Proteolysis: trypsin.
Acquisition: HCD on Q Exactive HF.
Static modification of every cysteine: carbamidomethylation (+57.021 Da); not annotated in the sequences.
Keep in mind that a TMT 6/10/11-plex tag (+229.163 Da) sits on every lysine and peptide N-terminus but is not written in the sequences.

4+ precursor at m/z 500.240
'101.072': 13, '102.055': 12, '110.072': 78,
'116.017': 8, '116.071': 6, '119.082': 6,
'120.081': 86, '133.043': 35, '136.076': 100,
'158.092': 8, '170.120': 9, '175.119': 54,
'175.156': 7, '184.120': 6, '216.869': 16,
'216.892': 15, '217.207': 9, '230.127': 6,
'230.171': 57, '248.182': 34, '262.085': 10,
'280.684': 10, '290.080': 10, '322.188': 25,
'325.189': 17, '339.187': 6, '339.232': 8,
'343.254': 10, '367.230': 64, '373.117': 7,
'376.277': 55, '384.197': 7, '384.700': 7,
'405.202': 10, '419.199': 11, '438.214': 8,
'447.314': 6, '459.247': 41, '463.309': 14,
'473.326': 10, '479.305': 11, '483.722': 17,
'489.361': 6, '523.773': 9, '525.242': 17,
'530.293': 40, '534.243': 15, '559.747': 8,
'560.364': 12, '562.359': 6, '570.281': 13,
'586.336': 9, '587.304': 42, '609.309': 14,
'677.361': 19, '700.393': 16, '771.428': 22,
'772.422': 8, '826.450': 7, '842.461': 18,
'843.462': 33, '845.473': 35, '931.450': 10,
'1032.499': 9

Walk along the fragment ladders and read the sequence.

The precursor sits at m/z 500.240 with charge 4+, so the neutral mass is 1996.931 Da.

Start at 19.018 (water plus a proton) and follow the y series from the C-terminus:
y1 175.119: +156.101 = R
y2 322.188: +147.069 = F
y3 459.247: +137.059 = H
y4 587.304: +128.057 = Q
y5 700.393: +113.089 = L/I
y6 771.428: +71.035 = A
y7 931.450: +160.022 = C(+57.02)
y8 1032.499: +101.049 = T
Last y -> MH+ (whole peptide): 965.44 = a gap, left open

The b series is read from the N-terminus and starts from a proton (1.007):
b1 367.230: +366.223 = H with the terminal +229.16
b2 530.293: +163.063 = Y
b3 677.361: +147.068 = F

The complement of y 1032.499 lies 289.09 from b 677.361: tentatively C(+57.02) + E, order unknown

Partial sequence: HYF{289.09}TCALQHFR. Each L may be isoleucine.

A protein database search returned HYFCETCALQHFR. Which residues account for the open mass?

The gap of 289.09 is C[Carbamidomethyl]E, calculated 289.073.
Peptide mass: 1996.924 Da (calculated).

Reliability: confident, 99%
Matched peaks: 101.07 -> immonium Q | 102.06 -> immonium E | 110.07 -> immonium H | 120.08 -> immonium F | 133.04 -> immonium C(cam) | 136.08 -> immonium Y | 158.09 -> y1-NH3 | 175.12 -> y1 | 184.12 -> b1^2+ | 230.13 -> y3^2+ | 230.17 -> tag ion | 262.09 -> TC internal | 290.08 -> CE internal | 322.19 -> y2 | 339.19 -> b3^2+ | 339.23 -> a1 | 367.23 -> b1 | 419.20 -> b4^2+ | 459.25 -> y3 | 483.72 -> b5^2+ | 525.24 -> b6-H2O^2+ | 530.29 -> b2 | 534.24 -> b6^2+ | 570.28 -> y4-NH3 | 587.30 -> y4 | 677.36 -> b3 | 700.39 -> y5 | 771.43 -> y6 | 931.45 -> y7 | 1032.50 -> y8